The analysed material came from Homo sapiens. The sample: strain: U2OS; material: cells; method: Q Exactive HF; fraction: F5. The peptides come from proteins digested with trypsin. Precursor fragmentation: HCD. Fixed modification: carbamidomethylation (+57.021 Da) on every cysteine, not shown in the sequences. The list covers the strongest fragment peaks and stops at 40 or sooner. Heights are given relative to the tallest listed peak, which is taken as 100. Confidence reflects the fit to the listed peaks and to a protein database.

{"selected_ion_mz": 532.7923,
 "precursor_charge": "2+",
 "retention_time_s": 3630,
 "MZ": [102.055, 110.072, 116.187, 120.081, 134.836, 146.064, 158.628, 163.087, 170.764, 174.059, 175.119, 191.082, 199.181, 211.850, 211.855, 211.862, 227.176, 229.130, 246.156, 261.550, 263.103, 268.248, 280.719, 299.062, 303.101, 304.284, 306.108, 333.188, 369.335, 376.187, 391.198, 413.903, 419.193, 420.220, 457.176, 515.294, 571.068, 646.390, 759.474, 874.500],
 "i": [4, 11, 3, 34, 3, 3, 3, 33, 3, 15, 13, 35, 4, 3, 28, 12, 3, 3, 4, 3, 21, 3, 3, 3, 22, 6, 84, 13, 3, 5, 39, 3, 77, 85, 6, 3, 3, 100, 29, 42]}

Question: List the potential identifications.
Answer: (+43.01)-FDLLISSAR [99%]

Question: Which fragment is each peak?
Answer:
- y1, 175.119
- y2, 246.156
- y3, 333.188
- y4, 420.220
- y6, 646.390
- y7, 759.474
- y8, 874.500
- b1, 191.082
- b2, 306.108
- b3, 419.193
- y2-NH3, 229.130
- y5-H2O, 515.294
- a1, 163.087
- a3, 391.198
- internal LL-CO, 199.181
- internal LL, 227.176
- F immonium, 120.081

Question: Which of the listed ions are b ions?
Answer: b1, b2 and b3.

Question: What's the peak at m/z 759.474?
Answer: The signal at m/z 759.474 corresponds to y7, namely the last 7 residues (LLISSAR), charge 1+.

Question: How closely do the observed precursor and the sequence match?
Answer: The theoretical value, m/z 532.7904, yields a relative error of +3.6 ppm.